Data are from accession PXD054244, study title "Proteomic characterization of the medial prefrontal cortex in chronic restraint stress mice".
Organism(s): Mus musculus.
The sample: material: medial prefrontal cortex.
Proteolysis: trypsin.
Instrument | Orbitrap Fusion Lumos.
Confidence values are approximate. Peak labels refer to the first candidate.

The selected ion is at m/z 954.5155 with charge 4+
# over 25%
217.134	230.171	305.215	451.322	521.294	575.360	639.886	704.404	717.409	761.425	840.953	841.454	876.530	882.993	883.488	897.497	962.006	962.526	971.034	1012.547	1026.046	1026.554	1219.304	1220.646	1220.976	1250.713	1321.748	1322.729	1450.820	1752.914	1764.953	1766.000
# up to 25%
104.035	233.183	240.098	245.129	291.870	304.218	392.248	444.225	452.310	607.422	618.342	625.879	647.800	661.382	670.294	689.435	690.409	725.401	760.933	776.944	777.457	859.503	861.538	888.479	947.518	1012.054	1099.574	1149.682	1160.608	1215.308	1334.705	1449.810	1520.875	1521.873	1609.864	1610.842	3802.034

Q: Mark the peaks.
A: {"451.322": "y1 +K(tmtpro)", "607.422": "y2 +R", "304.218": "y2++", "876.530": "y5 +GPD", "1149.682": "y8 +SSV", "1250.713": "y9 +T", "1321.748": "y10 +A", "661.382": "y10++", "1449.810": "y11 +Q", "725.401": "y11++", "760.933": "y12++ +A", "1764.953": "y14 +PF", "882.993": "y14++", "392.248": "b1 +(tmtpro)-S", "521.294": "b2 +E", "618.342": "b3 +P", "717.409": "b4 +V", "575.360": "b5++ +K(tmtpro)", "639.886": "b6++ +E", "704.404": "b7++ +E", "840.953": "b10++ +GSE", "897.497": "b11++ +L", "962.006": "b12++ +E", "1026.046": "b13++ +Q", "859.503": "y5-NH3", "888.479": "b11-H2O++", "444.225": "int(QPFA)", "305.215": "tag ion", "841.454": "b10++ isotope", "883.488": "y14++ isotope", "1026.554": "b13++ isotope", "1450.820": "y11 isotope"}

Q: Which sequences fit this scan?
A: {"(tmtpro)-SEPVK(tmtpro)EEGSELEQPFAQATSSVGPDRK(tmtpro)": "99%"}